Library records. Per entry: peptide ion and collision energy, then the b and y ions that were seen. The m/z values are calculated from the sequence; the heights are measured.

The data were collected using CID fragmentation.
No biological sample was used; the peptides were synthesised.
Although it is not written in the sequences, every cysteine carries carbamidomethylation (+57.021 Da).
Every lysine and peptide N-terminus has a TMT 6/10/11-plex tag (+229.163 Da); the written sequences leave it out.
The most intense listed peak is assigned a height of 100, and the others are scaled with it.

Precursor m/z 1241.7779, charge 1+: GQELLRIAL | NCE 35
(415.250;13) <b2>
(472.324;6) <y4>
(544.293;46) <b3>
(585.408;7) <y5>
(657.377;54) <b4>
(698.492;58) <y6>
(770.461;67) <b5>
(827.535;11) <y7>
(926.562;93) <b6>
(955.594;10) <y8>
(1039.646;24) <b7>
(1110.683;100) <b8>

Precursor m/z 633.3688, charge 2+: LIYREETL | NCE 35
(233.150;8) <y2>
(324.172;1) <y5²⁺>
(343.254;39) <b1>
(388.255;29) <b4²⁺>
(452.776;31) <b5²⁺>
(456.338;38) <b2>
(462.245;5) <y7²⁺>
(517.298;100) <b6²⁺>
(567.821;34) <b7²⁺>
(647.336;7) <y5>
(775.503;5) <b4>
(810.399;35) <y6>
(904.545;1) <b5>
(923.483;61) <y7>
(1033.588;4) <b6>
(1134.636;2) <b7>

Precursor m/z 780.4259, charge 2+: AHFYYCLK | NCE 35
(301.207;23) <b1>
(374.703;2) <b4²⁺>
(376.276;30) <y1>
(438.266;35) <b2>
(489.360;17) <y2>
(561.796;5) <y6²⁺>
(585.335;42) <b3>
(630.326;23) <y7²⁺>
(649.390;47) <y3>
(748.398;58) <b4>
(812.454;55) <y4>
(911.461;24) <b5>
(975.517;100) <y5>
(1071.492;12) <b6>
(1122.586;85) <y6>
(1184.576;13) <b7>
(1259.644;43) <y7>

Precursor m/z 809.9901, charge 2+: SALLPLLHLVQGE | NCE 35
(317.202;2) <b1>
(333.140;2) <y3>
(388.239;3) <b2>
(432.209;2) <y4>
(501.323;12) <b3>
(537.847;100) <b8²⁺>
(545.293;3) <y5>
(594.389;80) <b9²⁺>
(614.407;39) <b4>
(616.374;1) <y11²⁺>
(643.924;90) <b10²⁺>
(651.893;2) <y12²⁺>
(682.352;17) <y6>
(707.953;90) <b11²⁺>
(711.460;4) <b5>
(736.464;31) <b12²⁺>
(795.436;7) <y7>
(824.544;19) <b6>
(937.628;52) <b7>
(1005.573;18) <y9>
(1074.687;14) <b8>
(1118.657;3) <y10>
(1187.771;8) <b9>
(1286.840;6) <b10>
(1302.778;1) <y12>

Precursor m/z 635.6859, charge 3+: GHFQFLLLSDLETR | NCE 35
(276.167;8) <y2>
(350.192;27) <b4²⁺>
(405.209;4) <y3>
(423.727;31) <b5²⁺>
(424.251;46) <b2>
(473.764;1) <y8²⁺>
(480.269;95) <b6²⁺>
(518.293;12) <y4>
(536.811;100) <b7²⁺>
(571.319;5) <b3>
(593.353;31) <b8²⁺>
(603.840;9) <y10²⁺>
(694.382;20) <b10²⁺>
(699.378;5) <b4>
(720.352;44) <y6>
(741.404;1) <y12²⁺>
(750.924;1) <b11²⁺>
(815.446;13) <b12²⁺>
(833.436;35) <y7>
(846.446;2) <b5>
(946.520;17) <y8>
(959.530;2) <b6>
(1059.604;3) <y9>
(1072.614;1) <b7>
(1206.673;2) <y10>

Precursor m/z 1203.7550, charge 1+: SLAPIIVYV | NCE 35
(430.286;9) <b2>
(501.323;36) <b3>
(598.376;5) <b4>
(703.439;4) <y6>
(711.460;32) <b5>
(774.476;1) <y7>
(824.544;68) <b6>
(923.613;100) <b7>
(1086.676;59) <b8>

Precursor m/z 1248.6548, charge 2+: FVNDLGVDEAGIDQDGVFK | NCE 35
(376.276;10) <y1>
(377.239;8) <b1>
(476.307;9) <b2>
(523.344;23) <y2>
(590.350;10) <b3>
(622.413;3) <y3>
(679.434;100) <y4>
(704.370;4) <y11²⁺>
(705.377;98) <b4>
(794.461;7) <y5>
(818.461;18) <b5>
(875.482;19) <b6>
(922.520;54) <y6>
(974.551;26) <b7>
(1037.547;24) <y7>
(1089.578;74) <b8>
(1150.631;9) <y8>
(1207.652;25) <y9>
(1218.620;25) <b9>
(1278.689;22) <y10>
(1289.657;23) <b10>
(1346.679;15) <b11>
(1407.732;49) <y11>
(1459.763;22) <b12>
(1522.759;32) <y12>
(1574.790;65) <b13>
(1621.827;6) <y13>
(1678.849;26) <y14>
(1702.849;5) <b14>
(1791.933;41) <y15>
(1817.875;77) <b15>
(1874.897;3) <b16>
(1906.960;5) <y16>
(1973.965;11) <b17>

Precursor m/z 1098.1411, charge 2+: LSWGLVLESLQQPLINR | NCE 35
(343.254;16) <b1>
(402.246;7) <y3>
(430.286;20) <b2>
(491.296;2) <y8²⁺>
(515.330;2) <y4>
(612.383;52) <y5>
(616.366;16) <b3>
(655.875;5) <y11²⁺>
(673.387;50) <b4>
(705.409;11) <y12²⁺>
(740.441;18) <y6>
(786.471;80) <b5>
(790.462;7) <y14²⁺>
(868.500;27) <y7>
(883.502;5) <y15²⁺>
(885.540;100) <b6>
(927.018;5) <y16²⁺>
(981.584;43) <y8>
(998.624;45) <b7>
(1068.616;77) <y9>
(1127.666;48) <b8>
(1197.659;55) <y10>
(1214.698;23) <b9>
(1310.743;91) <y11>
(1327.782;9) <b10>
(1409.811;52) <y12>
(1455.841;25) <b11>
(1522.895;16) <y13>
(1579.917;43) <y14>
(1583.899;39) <b12>
(1765.996;18) <y15>
(1794.036;2) <b14>
(1853.028;39) <y16>
(1907.120;7) <b15>

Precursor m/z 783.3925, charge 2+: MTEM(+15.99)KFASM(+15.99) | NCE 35
(361.211;16) <b1>
(462.258;5) <b2>
(471.191;5) <y4>
(488.246;1) <y6²⁺>
(548.301;14) <b5²⁺>
(552.767;1) <y7²⁺>
(591.301;31) <b3>
(603.291;3) <y8²⁺>
(621.835;31) <b6²⁺>
(657.354;55) <b7²⁺>
(700.870;100) <b8²⁺>
(738.336;20) <b4>
(828.449;3) <y5>
(975.484;9) <y6>
(1095.594;3) <b5>
(1104.527;1) <y7>
(1205.574;12) <y8>
(1400.732;1) <b8>

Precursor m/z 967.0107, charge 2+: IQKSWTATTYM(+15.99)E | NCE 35
(295.096;3) <y2>
(343.254;14) <b1>
(458.159;14) <y3>
(471.313;4) <b2>
(559.207;6) <y4>
(601.869;17) <b6²⁺>
(637.387;37) <b7²⁺>
(660.255;6) <y5>
(687.911;62) <b8²⁺>
(731.292;6) <y6>
(738.435;89) <b9²⁺>
(795.887;8) <y11²⁺>
(819.966;72) <b10²⁺>
(828.571;20) <b3>
(832.339;9) <y7>
(893.484;100) <b11²⁺>
(915.603;26) <b4>
(1018.419;4) <y8>
(1101.682;20) <b5>
(1105.451;2) <y9>
(1202.730;29) <b6>
(1273.767;24) <b7>
(1374.815;22) <b8>
(1462.708;4) <y10>
(1475.862;11) <b9>
(1590.767;5) <y11>
(1638.926;5) <b10>